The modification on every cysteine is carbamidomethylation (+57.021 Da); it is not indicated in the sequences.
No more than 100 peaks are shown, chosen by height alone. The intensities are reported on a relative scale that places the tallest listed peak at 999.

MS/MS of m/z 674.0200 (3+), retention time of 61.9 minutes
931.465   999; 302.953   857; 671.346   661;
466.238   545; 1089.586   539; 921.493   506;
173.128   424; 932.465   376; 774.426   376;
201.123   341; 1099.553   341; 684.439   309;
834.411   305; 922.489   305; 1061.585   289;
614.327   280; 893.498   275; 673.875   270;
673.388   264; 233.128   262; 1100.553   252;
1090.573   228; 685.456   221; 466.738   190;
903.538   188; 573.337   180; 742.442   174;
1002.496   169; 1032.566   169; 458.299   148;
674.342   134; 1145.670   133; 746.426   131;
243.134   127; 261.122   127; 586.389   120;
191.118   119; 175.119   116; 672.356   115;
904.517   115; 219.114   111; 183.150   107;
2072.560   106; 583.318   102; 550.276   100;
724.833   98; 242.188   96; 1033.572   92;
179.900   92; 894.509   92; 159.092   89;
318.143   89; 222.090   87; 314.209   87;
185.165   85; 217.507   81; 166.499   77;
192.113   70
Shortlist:
- GRLFQTAFPAPYGPSPASR, good, 90%
Modified residues: none
Molecular formula: C93H138N26O25
Precursor error: +2.7 ppm
Explained intensity: 57%
Cleavages seen: 8 of 18
Protein: TAF6-like RNA polymerase II p300/CBP-associated factor-associated factor 65 kDa subunit 6L (TAF6L, Q9Y6J9)
Protein positions: 575-593
Species: Homo sapiens
Precursor neutral mass: 2019.038 Da
Order taken from the database: G1-A7, P14-S18
Annotated peaks: 175.119 [y1] | 614.327 [y6] | 671.346 [y7] | 834.411 [y8] | 931.465 [y9] | 466.238 [y9^2] | 1002.496 [y10] | 1099.553 [y11] | 550.276 [y11^2] | 774.426 [b7] | 921.493 [b8] | 1089.586 [b10] | 746.426 [a7] | 893.498 [a8] | 1061.585 [a10] | 191.118 [int. AF-CO] | 219.114 [int. AF] | 233.128 [int. PY-CO] | 261.122 [int. PY] | 318.143 [int. PYG] | 466.738 [y9^2+i] | 894.509 [a8+i] | 922.489 [b8+i] | 932.465 [y9+i] | 1100.553 [y11+i]

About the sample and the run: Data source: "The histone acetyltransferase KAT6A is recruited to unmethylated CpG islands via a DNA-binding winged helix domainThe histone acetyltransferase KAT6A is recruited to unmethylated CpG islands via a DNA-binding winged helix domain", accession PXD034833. The sample was sourced from Homo sapiens. Protein digestion was performed with trypsin. Acquisition: HCD on Q Exactive HF.